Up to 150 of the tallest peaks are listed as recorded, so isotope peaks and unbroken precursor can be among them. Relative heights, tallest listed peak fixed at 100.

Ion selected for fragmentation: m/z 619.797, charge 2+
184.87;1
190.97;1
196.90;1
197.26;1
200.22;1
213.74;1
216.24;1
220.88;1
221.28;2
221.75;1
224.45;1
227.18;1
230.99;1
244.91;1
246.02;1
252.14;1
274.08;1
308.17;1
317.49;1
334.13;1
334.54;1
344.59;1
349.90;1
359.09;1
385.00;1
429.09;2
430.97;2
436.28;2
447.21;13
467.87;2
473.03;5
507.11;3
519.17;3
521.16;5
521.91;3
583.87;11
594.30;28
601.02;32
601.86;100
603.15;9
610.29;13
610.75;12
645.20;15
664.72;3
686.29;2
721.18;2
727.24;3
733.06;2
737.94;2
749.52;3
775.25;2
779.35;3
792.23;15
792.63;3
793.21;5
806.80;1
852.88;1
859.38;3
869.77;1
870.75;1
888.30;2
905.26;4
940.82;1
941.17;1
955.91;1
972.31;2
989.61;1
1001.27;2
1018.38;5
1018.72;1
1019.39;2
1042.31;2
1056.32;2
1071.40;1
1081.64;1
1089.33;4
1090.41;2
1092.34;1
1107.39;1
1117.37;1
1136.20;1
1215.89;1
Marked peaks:
mz,ion
447.21,y4
594.30,y5
610.75,precursor-H2O^2
645.20,b6
775.25,b7-NH3
779.35,y7
792.23,b7
888.30,b8-NH3
905.26,b8
1018.38,b9
1089.33,b10
1090.41,b10 M+1
Leading candidate: GDWTNAFLLAM, 0.99
Bond coverage: 6 of 10
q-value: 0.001
Taxon: Saccharomyces cerevisiae
Termini: one end was not made by the enzyme
Order taken from the database: G1-T4, N5-A6

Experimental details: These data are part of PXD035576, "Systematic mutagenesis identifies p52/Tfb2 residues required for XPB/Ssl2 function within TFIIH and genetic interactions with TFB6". Sample origin: Saccharomyces cerevisiae. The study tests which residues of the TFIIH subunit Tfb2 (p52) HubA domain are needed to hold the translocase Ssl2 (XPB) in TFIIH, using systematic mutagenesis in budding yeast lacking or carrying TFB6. Experimental condition: material: Rad3-protein A immunoprecipitate (TFIIH) from whole-cell extract; medium: CSM minus leucine; extract: IgG pull-down, TEV elution, trypsin digest. Digested with trypsin. Acquired on Orbitrap Eclipse. The fragment scans are low resolution (about ±0.5 m/z).